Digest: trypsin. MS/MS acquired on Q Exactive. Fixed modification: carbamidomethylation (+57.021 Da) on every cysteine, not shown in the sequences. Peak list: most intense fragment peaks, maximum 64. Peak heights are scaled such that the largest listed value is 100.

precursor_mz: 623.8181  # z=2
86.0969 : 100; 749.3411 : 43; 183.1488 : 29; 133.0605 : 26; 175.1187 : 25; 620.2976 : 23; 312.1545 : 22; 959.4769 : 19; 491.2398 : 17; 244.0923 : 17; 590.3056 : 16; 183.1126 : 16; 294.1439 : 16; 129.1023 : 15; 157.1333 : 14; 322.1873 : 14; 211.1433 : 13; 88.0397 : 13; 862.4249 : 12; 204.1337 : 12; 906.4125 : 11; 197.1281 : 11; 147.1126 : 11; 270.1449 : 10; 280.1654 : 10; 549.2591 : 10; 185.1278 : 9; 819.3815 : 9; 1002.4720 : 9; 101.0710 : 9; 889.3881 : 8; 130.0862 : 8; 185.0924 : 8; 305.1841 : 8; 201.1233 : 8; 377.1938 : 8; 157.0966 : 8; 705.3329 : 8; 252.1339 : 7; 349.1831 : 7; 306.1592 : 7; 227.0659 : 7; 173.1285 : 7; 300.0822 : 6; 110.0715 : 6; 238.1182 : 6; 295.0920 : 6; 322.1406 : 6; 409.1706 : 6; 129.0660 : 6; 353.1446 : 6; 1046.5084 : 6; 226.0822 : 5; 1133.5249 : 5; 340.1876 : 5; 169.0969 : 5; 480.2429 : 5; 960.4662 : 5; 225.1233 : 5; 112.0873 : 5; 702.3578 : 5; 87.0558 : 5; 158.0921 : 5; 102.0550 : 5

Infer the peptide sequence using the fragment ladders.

The 2+ precursor at m/z 623.8181 corresponds to a neutral mass of 1245.622 Da.

y ions: C-terminus first, starting mass water plus a proton (19.018):
y1 175.1187: +156.1009 = R
y3 349.1831: +174.0644 = perhaps S + S
y5 549.2591: +200.0760 = a gap that may be A + E (this step gives no order)
y6 620.2976: +71.0385 = A
y7 749.3411: +129.0435 = E
y8 862.4249: +113.0838 = L/I
y9 959.4769: +97.0520 = P
y10 1046.5084: +87.0315 = S
From the last y ion to the whole peptide (MH+): 200.12 = a gap that may be L/I + S, or T + V (this step gives no order)

That gives [gap 200.12]SPLEA[gap 200.0760][gap 174.0644]R; these steps do not settle the rest. Any L could be I.

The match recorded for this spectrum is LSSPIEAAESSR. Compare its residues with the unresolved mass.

LS weighs 200.116, for the gap of 200.12.
AE weighs 200.080, for the gap of 200.0760.
SS weighs 174.064, for the gap of 174.0644.
The whole peptide comes to 1245.620 Da, against 1245.622 measured.

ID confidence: 0.99
Assignments:
ion	m/z
L/I immonium	86.0969
y7	749.3411
y1	175.1187
y6	620.2976
y9	959.4769
b2-H2O	183.1126
y8	862.4249
b3-H2O	270.1449
y5	549.2591
b2	201.1233
y3	349.1831
a2	173.1285
y10	1046.5084
internal-PIE	340.1876
y9^2+	480.2429
R-NH3 immonium	112.0873
y1-NH3	158.0921
E immonium	102.0550